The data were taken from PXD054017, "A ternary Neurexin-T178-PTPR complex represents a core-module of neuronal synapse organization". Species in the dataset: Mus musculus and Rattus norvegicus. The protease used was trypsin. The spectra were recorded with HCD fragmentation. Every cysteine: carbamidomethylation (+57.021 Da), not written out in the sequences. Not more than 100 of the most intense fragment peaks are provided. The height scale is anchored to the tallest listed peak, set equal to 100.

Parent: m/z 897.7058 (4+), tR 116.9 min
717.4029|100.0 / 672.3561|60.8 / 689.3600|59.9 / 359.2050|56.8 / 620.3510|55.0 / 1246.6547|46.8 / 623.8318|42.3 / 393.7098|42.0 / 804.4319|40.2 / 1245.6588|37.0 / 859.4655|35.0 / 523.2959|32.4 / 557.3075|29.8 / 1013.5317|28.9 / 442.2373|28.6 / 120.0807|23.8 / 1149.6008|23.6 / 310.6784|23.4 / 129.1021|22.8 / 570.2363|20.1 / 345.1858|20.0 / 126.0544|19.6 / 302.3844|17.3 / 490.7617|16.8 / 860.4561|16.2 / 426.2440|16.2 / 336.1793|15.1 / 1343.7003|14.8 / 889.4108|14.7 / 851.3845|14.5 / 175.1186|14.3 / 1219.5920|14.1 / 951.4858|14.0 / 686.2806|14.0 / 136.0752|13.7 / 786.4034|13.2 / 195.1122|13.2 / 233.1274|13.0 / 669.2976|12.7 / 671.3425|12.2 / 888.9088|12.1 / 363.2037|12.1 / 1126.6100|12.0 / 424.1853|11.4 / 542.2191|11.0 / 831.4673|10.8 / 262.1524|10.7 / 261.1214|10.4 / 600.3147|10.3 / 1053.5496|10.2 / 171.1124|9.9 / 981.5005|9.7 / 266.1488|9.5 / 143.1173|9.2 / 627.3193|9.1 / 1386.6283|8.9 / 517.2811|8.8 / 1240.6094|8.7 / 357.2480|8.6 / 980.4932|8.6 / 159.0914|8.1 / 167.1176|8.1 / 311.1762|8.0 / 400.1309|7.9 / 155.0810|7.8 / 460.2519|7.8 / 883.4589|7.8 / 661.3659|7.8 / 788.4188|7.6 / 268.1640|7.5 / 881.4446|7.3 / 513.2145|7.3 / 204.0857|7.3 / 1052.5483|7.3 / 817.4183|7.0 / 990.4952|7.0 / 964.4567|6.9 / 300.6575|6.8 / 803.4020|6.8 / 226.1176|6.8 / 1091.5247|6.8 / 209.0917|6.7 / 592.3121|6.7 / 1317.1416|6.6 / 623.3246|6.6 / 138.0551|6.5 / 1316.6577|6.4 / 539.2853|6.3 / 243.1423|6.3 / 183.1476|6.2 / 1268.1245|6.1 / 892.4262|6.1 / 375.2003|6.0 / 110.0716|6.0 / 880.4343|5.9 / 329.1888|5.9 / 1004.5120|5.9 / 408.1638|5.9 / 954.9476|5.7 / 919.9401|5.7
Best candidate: GIPPPPQTAPPPPPAPYYFDSGPPPTFSPPPPPGR - 99%
Molecular formula: C173H243N39O45
Precursor mass error: +0.4 ppm
Explained intensity: 56%
Cleavages seen: 17 of 34
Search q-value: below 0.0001
Protein match: SH3 and multiple ankyrin repeat domains protein 3 (Shank3, Q4ACU6)
Taxon: Mus musculus
Stretches of unproven order: P4-A9, P13-G22, T26-F27, P33-G34
Peak identities: 120.0807 [imm F] | 136.0752 [imm Y] | 143.1173 [a2+] | 155.0810 [GP internal] | 167.1176 [PP-CO internal] | 171.1124 [b2+] | 175.1186 [y1+] | 195.1122 [PP internal] | 226.1176 [PQ internal] | 233.1274 [PY-CO internal] | 261.1214 [PY internal] | 262.1524 [y5++] | 266.1488 [APP internal] | 268.1640 [b3+] | 310.6784 [y6++] | 311.1762 [y3-H2O+] | 329.1888 [y3+] | 359.2050 [y7++] | 363.2037 [APPP internal] | 424.1853 [PYY internal] | 426.2440 [y4+] | 460.2519 [PPPPA internal] | 517.2811 [PPPPQ internal] | 523.2959 [y5+] | 557.3075 [PPPPPA internal] | 592.3121 [PPPQTA internal] | 620.3510 [y6+] | 623.3246 [PPPAPY internal] | 623.8318 [y12++] | 627.3193 [PPPTFS internal] | 672.3561 [y13++] | 686.2806 [PYYFD internal] | 717.4029 [y7+] | 804.4319 [y8+] | 831.4673 [a9+] | 859.4655 [b9+] | 860.4561 [b9+ isotope] | 883.4589 [y34++++] | 1052.5483 [y10+] | 1149.6008 [y11+] | 1219.5920 [y23++] | 1246.6547 [y12+] | 1268.1245 [y24++] | 1343.7003 [y13+]